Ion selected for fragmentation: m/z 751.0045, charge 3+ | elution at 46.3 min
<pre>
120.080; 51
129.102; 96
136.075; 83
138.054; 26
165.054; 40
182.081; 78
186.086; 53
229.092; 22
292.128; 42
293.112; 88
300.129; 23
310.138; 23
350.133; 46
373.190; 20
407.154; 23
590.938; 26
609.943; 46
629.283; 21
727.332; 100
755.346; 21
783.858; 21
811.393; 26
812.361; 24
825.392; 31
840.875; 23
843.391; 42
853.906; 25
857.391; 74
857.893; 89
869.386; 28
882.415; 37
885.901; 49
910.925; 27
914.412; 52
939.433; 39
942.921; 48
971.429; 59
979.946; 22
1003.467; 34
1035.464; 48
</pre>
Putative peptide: FGPM(+15.99)KGGNFGGRSSGPYGGGGQY - fairly high
Intensity explained: 62%
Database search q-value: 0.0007
Order not fixed by the main ion series: F1-G15, P16-Y17
What each peak is:
b15++	727.332
b17++ isotope	857.893
y2-NH3	293.112
immonium Y	136.075
y1	182.081
b17++	857.391
b21++	971.429
internal GQ	186.086
b19++	914.412
immonium F	120.080
b18++	885.901
b20++	942.921
b22++	1035.464
y3-NH3	350.133
y2-H2O	292.128
y2	310.138
y4-NH3	407.154
internal GGGQ	300.129
internal GGN	229.092
internal PM(+15.99)K	373.190

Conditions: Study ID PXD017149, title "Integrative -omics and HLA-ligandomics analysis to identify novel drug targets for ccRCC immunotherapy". Sample from Homo sapiens. Recorded for this sample: material: tumor tissue; clinical group: clear cell renal cell carcinoma; extract: HLA class II peptides (Tü39 and L243 immunoprecipitation). Sample preparation did not include digestion with a protease. For these measurements the instrument was LTQ Orbitrap and fragmentation was done by HCD.